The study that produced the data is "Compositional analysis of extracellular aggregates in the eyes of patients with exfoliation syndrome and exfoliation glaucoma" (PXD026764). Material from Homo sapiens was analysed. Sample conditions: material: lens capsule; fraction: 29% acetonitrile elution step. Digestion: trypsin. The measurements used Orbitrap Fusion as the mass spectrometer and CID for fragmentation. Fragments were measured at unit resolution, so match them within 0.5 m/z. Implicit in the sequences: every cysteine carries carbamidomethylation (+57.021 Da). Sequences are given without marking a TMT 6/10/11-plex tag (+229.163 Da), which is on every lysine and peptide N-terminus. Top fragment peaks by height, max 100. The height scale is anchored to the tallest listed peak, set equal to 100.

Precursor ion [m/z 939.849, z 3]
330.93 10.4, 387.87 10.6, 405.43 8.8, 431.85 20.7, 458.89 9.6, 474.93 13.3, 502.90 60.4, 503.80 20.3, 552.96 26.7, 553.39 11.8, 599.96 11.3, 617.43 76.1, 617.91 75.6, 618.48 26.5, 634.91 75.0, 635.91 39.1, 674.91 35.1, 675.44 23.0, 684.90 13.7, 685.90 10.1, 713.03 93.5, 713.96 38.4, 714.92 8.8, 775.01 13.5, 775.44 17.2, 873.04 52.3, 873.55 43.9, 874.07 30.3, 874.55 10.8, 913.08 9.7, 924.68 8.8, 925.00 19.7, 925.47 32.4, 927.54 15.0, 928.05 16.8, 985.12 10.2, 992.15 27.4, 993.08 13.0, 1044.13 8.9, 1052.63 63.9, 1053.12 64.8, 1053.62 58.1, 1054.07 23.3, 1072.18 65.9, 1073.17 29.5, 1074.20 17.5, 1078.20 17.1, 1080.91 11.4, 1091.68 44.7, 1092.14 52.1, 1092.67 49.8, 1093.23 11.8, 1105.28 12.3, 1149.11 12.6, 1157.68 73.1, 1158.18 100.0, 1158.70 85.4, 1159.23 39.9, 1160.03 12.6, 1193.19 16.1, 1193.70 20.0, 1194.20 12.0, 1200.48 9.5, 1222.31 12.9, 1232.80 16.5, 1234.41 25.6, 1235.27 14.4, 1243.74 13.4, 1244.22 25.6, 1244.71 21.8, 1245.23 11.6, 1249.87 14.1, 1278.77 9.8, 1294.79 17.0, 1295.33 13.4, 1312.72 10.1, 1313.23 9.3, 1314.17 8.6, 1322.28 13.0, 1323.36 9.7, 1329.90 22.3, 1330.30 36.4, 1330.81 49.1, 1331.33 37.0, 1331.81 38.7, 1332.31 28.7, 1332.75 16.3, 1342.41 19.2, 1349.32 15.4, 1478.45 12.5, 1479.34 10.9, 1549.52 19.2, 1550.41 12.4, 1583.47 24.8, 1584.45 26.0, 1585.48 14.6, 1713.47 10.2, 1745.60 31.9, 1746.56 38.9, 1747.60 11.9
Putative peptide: TTAPLPMMPVAEDEIKPYISR (99%)
PTMs: only the fixed ones; Theoretical neutral mass: 2816.5222 Da; Share of listed intensity explained: 41%; Cleavages seen: 16 of 20; Protein match: Collagen alpha-2(IV) chain (COL4A2, P08572); Location: 1569-1589; Protein's organism: Homo sapiens; Precursor neutral mass: 2816.525 Da; Order not shown by the fragments: P6-M8, P9-V10, P17-Y18
Fragment annotation:
992.15  y6
1105.28  y7
1234.41  y8
1349.32  y9
1478.45  y10
1549.52  y11
775.44  y11++
1745.60  y13
873.04  y13++
1053.12  y16++
1158.18  y18++
1193.70  y19++
1244.22  y20++
330.93  b1
431.85  b2
502.90  b3
599.96  b4
713.03  b5
1072.18  b8
1583.47  b13
1092.14  b16++
1222.31  b18++
1278.77  b19++
1322.28  b20++
474.93  a3
634.91  y5 or b10++
913.08  b15++ or a7
503.80  b3 isotope
713.96  b5 isotope
993.08  y6 isotope
1073.17  b8 isotope
1235.27  y8 isotope
1479.34  y10 isotope
1550.41  y11 isotope
1584.45  b13 isotope
1746.56  y13 isotope